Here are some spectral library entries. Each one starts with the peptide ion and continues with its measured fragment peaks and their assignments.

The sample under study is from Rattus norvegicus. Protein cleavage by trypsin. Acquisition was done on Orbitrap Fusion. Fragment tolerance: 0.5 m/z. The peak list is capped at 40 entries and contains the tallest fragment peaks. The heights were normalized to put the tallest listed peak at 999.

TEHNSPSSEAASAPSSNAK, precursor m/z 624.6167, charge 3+
157.01:194
185.11:265
199.11:168
205.03:185
228.05:266
302.39:164
315.61:186
324.28:195
378.89:165
385.21:170
390.08:152
396.27:145
402.15:304 [y4-NH3]
403.36:175
419.46:169
420.74:215 [b8 2+]
452.45:163 [y10 2+]
457.15:231
466.48:164
473.68:205
481.88:348
485.53:475 [b9 2+]
486.87:161
489.35:177
506.77:185
510.88:149
569.19:189 [b5]
585.53:181
603.31:999 [y6]
604.23:278 [y6 isotope]
674.24:161 [y7]
761.32:237 [y8]
762.35:166
804.26:146
805.26:274
822.30:339 [b8-H2O]
832.38:170 [y9]
834.39:145
840.30:168 [b8]
969.30:171 [b9]
Confidence: firm, 99%